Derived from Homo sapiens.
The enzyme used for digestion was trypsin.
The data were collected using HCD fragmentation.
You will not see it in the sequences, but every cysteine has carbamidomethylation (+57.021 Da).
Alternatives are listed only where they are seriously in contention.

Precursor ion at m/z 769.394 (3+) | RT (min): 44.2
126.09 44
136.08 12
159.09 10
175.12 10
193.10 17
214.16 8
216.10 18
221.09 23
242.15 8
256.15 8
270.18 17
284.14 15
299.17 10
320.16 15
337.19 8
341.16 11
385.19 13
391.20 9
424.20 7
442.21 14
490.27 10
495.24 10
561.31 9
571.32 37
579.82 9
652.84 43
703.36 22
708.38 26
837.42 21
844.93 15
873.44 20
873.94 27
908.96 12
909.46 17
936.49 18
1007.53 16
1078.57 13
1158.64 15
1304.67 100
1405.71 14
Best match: GYVK[Acetyl]AGPWTPEAAVEHPEAVR
Posterior probability: 0.50
Lower-ranked matches: [Acetyl]-GYVKAGPWTPEAAVEHPEAVR (prob. 0.50)
The peaks do not settle the modification site.
Source protein: Betaine--homocysteine S-methyltransferase 1 (BHMT, Q93088)
Explained peaks (best match): 126.09 imm(K(ac)-NH3), 136.08 imm(Y), 159.09 imm(W), 175.12 y1+, 193.10 a2+, 214.16 int. K[Acetyl]A-CO, 221.09 b2+, 242.15 int. K[Acetyl]A, 270.18 int. VK[Acetyl], 284.14 int. PW, 299.17 int. K[Acetyl]AG, 320.16 b3+, 341.16 int. GPW, 385.19 int. PWT, 442.21 int. GPWT, 490.27 b4+, 561.31 b5+, 571.32 y5+, 652.84 y12++, 703.36 y13++, 708.38 y6+, 837.42 y7+, 844.93 y15++, 873.44 y16++, 873.94 y16++ isotope, 908.96 y17++, 909.46 y17++ isotope, 936.49 y8+, 1007.53 y9+, 1078.57 y10+, 1304.67 y12+, 1405.71 y13+